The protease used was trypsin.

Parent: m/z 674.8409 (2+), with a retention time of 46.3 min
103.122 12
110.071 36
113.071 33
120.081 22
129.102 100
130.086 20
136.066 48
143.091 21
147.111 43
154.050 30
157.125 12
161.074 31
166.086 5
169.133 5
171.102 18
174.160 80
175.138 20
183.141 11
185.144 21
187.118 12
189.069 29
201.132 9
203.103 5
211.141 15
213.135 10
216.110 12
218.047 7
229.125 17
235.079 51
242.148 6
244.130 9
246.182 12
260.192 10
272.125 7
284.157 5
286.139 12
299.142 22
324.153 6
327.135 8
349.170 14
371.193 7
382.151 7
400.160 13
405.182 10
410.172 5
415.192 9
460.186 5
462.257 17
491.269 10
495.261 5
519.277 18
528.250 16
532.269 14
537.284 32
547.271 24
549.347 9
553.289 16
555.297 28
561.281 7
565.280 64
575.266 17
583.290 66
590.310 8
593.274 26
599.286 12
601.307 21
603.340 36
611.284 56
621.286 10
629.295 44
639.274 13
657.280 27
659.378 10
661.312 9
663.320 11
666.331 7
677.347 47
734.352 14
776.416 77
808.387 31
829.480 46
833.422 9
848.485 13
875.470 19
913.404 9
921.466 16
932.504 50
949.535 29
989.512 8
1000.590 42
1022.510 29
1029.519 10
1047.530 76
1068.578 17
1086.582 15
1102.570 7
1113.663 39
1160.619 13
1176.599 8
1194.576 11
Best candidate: GMIDGVVSQLDSK
Estimated confidence: high, 98%
Monoisotopic mass: 1347.6704 Da
Mass error: -2.3 ppm
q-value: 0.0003
Identified fragments: y1-H2O 129.102, y7 776.416, y10 1047.530, y9 932.504, y6 677.347, y1 147.111, a2 161.074, b2 189.069, y1-NH3 130.086, y8 875.470, y4 462.257, y3 349.170, y11 1160.619, int(IDG) 286.139, y10-H2O 1029.519, y5 590.310, p-NH3²⁺ 666.331, int(DGVV) 371.193, int(DGV) 272.125